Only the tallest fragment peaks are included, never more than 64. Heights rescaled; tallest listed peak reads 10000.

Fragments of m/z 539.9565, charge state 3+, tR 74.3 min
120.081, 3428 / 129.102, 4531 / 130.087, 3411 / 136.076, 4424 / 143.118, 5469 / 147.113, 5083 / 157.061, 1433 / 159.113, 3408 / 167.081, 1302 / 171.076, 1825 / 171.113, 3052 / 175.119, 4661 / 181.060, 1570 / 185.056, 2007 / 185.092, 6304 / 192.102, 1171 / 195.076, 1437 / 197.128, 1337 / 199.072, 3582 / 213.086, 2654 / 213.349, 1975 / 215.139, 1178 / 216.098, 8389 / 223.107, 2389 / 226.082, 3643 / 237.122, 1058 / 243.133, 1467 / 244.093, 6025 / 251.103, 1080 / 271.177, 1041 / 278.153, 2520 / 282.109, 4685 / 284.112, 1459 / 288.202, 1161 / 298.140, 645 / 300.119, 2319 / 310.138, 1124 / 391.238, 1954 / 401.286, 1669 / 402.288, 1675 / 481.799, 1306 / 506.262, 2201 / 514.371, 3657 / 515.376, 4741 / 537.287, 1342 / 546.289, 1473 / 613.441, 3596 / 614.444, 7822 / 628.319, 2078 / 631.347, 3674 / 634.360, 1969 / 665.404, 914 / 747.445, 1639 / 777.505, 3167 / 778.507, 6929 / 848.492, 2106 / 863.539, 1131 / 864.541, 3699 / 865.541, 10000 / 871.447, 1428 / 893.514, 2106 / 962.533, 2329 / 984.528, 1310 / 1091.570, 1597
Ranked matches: {"NEIGLENTLKDIMK": 0.99}
Theoretical neutral mass: 1616.8444 Da
Matched intensity: 30%
Protein match: C1q domain-containing protein (DPMN_133673, A0A9D4JB81)
Location: 44-57
Organism: Dreissena polymorpha
Annotated peaks: {"y1-H2O": 129.10, "y1-NH3": 130.09, "y1": 147.11, "a2": 216.10, "b2-H2O": 226.08, "b2": 244.09, "y2": 278.15, "y3": 391.24, "y4": 506.26, "y9-H2O^2": 537.29, "y9^2": 546.29, "y11^2": 631.35, "y5": 634.36, "y6": 747.45, "y7": 848.49, "y8": 962.53, "y9": 1091.57}

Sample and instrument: Sample organism: Dreissena polymorpha. Enzyme used for proteolysis: trypsin. Measured on Q Exactive HF.